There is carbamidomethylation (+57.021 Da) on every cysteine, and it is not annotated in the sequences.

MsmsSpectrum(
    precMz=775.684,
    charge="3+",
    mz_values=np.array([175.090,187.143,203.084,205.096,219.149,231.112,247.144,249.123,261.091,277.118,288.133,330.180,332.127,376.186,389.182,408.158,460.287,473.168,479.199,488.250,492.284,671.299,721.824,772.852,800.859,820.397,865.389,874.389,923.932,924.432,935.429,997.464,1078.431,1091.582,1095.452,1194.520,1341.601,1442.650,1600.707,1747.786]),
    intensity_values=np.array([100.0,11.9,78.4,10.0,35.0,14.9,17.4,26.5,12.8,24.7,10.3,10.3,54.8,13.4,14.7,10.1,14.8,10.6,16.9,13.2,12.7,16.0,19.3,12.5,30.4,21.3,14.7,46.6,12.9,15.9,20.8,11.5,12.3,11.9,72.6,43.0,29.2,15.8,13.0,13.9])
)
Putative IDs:
1. AMEFVFGTTFVCDNMDNAKK, confident
Molecular formula: C101H153N25O32S3 | Monoisotopic mass: 2324.0276 Da | Share of listed intensity explained: 89% | Source protein: Structural maintenance of chromosomes protein 2 (SMC2, O95347) | Neutral mass: 2324.030 Da
Ions assigned: y4+ (460.287), y7+ (820.397), y8+ (935.429), y9+ (1095.452), y10+ (1194.520), y11+ (1341.601), y11++ (671.299), y12+ (1442.650), y12++ (721.824), y14+ (1600.707), y14++ (800.859), y15+ (1747.786), y15++ (874.389), y16++ (923.932), y17++ (997.464), b2+ (203.084), b3+ (332.127), b4+ (479.199), y9-NH3+ (1078.431), b8-H2O+ (865.389), a2+ (175.090), FG internal (205.096), FV-CO internal (219.149), TF-H2O internal (231.112), FV internal (247.144), TF internal (249.123), ME internal (261.091), EF internal (277.118), EFV internal (376.186), MEF internal (408.158), y16++ 13C (924.432)

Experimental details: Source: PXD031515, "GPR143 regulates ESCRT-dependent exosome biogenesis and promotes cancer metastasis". Biological source: Homo sapiens. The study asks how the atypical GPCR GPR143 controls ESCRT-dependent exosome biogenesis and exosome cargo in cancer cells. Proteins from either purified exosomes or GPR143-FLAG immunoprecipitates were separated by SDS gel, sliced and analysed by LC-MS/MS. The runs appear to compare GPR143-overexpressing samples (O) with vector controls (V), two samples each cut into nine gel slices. MS instrument: Q Exactive.